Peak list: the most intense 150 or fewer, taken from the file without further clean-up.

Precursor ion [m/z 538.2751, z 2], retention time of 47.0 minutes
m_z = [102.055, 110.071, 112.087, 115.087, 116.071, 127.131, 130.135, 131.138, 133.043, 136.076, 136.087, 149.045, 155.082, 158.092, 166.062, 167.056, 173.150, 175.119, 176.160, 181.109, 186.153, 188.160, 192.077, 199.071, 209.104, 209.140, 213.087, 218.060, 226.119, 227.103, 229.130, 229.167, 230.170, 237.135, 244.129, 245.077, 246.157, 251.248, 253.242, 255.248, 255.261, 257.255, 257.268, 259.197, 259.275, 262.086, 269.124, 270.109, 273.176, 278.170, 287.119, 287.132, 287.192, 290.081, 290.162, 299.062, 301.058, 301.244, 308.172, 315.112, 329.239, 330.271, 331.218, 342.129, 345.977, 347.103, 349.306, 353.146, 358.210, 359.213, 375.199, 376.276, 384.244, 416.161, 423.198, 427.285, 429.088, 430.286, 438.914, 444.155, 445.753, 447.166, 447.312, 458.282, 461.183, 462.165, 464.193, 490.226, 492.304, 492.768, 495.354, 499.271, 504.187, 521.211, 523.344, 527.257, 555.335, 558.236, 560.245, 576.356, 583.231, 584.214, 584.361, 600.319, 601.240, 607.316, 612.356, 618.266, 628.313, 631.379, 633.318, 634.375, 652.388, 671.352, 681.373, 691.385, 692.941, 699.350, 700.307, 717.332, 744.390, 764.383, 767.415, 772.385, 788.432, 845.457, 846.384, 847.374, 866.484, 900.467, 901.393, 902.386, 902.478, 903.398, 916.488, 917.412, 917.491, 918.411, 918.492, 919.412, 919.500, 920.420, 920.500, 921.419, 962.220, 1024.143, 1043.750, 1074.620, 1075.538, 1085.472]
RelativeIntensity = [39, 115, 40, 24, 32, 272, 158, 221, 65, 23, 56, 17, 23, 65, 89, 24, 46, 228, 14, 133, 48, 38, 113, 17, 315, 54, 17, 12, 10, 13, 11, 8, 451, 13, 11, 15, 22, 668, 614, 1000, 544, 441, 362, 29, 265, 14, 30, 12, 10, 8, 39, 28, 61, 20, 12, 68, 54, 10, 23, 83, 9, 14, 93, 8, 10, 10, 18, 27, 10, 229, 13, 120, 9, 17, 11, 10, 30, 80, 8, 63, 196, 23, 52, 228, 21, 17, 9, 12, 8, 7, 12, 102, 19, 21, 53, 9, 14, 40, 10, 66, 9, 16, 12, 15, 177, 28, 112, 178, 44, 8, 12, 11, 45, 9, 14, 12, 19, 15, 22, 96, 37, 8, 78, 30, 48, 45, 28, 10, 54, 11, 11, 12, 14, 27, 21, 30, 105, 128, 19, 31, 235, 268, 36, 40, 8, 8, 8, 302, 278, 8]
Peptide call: (+229.16)-EVPGC(+57.02)ER 80% or (+229.16)-EVPC(+57.02)GER 20%
Different peptides fit this precursor.
Ion assignments (top candidate):
102.055  imm(E)
112.087  imm(R-NH3)
127.131  tag reporter
130.135  tag reporter
131.138  tag reporter
133.043  imm(C(cam))
158.092  y1-NH3
175.119  y1
230.170  cleaved tag
287.132  y2-NH3
331.218  a1
359.213  b1
430.286  a2
447.166  y3-NH3
458.282  b2
464.193  y3
504.187  y4-NH3
521.211  y4
555.335  b3
584.361  a4
601.240  y5-NH3
612.356  b4
618.266  y5
700.307  y6-NH3
717.332  y6
744.390  a5
772.385  b5
1075.538  precursor

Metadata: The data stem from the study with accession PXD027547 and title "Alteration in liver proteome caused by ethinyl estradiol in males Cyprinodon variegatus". The sample was taken from Cyprinodon variegatus. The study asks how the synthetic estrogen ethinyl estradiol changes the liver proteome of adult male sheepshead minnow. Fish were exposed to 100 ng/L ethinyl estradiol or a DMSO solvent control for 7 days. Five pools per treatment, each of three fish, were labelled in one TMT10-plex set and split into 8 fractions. Conditions of this sample: run type: fraction series; material: liver; sex: male; TMT mix: 5 ethinyl estradiol 100 ng/L pools and 5 solvent control (DMSO) pools; time: 7 days exposure. Enzymatic digestion was performed using trypsin. Measurements were performed with LTQ Orbitrap Elite as the instrument.